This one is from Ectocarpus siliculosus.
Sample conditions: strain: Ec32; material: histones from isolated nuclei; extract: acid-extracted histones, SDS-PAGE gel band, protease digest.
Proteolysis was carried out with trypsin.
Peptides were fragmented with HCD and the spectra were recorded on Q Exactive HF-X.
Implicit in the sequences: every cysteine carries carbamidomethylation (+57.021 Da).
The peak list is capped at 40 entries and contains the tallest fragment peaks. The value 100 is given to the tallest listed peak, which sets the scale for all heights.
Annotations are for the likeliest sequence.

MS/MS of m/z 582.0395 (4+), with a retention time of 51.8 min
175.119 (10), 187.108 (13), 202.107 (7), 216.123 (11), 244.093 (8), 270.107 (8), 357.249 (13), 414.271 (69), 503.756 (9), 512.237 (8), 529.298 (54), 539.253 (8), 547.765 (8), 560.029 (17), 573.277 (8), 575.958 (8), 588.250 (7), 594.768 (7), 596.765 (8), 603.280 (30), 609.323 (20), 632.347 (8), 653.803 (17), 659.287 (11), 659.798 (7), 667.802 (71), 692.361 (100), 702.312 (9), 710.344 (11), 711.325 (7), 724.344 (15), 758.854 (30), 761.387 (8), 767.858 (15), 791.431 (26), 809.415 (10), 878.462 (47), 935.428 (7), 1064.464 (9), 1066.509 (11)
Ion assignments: 357.25 -> y3 | 414.27 -> y4 | 529.30 -> y5 | 692.36 -> y6 | 791.43 -> y7 | 878.46 -> y8 | 539.25 -> b9++ | 603.28 -> b10++ | 667.80 -> b11++ | 724.34 -> b12++ | 767.86 -> b13++ | 512.24 -> b13+++ | 594.77 -> b10-NH3++ | 659.29 -> b11-NH3++ | 758.85 -> b13-H2O++ | 187.11 -> SV internal | 244.09 -> QD internal | 270.11 -> DGP internal
Interpretation: AAQDKDRYEQELSVYDGPLK
Probability correct: 90%
Mods: none | Formula: C101H157N27O36 | Monoisotopic mass: 2324.1285 Da | Error: +0.2 ppm | Matched intensity: 71% | Backbone bonds with an ion: 9 of 19 | Neutral mass: 2324.129 Da | Residues the ladder does not order: A1-E9, P18-K20